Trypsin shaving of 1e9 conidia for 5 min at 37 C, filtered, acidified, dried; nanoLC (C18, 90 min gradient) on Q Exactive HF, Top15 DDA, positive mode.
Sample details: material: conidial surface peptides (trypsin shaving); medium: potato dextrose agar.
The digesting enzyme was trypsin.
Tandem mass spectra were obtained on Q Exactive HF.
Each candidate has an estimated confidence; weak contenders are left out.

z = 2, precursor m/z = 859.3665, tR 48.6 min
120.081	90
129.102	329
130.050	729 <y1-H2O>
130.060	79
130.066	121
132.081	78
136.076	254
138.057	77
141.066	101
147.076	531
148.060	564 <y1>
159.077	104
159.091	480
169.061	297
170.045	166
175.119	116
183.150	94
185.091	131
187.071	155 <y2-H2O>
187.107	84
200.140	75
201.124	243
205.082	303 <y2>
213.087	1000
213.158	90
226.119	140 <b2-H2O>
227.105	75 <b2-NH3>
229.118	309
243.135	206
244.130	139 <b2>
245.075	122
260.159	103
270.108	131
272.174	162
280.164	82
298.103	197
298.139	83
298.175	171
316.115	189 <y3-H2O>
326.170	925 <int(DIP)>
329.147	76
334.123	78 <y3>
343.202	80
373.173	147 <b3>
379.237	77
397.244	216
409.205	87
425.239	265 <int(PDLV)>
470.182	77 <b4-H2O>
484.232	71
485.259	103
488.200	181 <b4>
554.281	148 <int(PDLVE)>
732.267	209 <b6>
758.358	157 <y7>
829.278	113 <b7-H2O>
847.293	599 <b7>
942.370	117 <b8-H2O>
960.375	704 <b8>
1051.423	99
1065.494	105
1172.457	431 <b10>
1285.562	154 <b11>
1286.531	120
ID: KDEDEDDIPDLVEGE
Probability correct: 99%
Other possibilities: none
Mods: none; Elemental formula: C70H108N16O34; Precursor error: -1.7 ppm; Share of listed intensity explained: 48%; Bond coverage: 11 of 14; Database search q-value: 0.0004